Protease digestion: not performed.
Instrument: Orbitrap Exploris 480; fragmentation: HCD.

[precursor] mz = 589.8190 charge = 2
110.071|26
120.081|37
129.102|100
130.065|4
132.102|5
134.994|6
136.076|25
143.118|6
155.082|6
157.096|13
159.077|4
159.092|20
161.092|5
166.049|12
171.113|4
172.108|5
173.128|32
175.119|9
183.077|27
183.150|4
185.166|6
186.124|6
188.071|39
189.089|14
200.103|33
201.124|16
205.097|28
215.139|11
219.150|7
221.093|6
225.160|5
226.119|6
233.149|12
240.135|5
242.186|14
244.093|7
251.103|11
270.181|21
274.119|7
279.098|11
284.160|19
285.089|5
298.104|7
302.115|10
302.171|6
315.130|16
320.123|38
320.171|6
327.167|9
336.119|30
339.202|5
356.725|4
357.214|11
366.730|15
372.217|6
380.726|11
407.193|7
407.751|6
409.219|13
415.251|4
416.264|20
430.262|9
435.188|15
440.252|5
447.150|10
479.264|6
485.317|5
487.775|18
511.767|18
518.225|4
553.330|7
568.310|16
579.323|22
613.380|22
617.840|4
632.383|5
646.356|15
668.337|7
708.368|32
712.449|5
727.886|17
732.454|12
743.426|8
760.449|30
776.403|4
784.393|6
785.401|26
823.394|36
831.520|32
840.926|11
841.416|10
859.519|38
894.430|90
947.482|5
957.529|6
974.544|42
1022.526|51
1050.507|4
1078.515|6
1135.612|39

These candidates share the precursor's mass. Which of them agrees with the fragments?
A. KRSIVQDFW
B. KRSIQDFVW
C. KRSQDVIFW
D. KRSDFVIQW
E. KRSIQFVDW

E, namely KRSIQFVDW.

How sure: 0.99
Fragment annotation:
120.081	immonium F
159.092	immonium W
205.097	y1
302.115	y2-H2O
320.123	y2
372.217	b6-NH3^2
380.726	b6^2
430.262	b7^2
479.264	b8-NH3^2
485.317	b4
487.775	b8^2
613.380	b5
732.454	a6
743.426	b6-NH3
760.449	b6
831.520	a7
859.519	b7
894.430	y7
957.529	b8-NH3
974.544	b8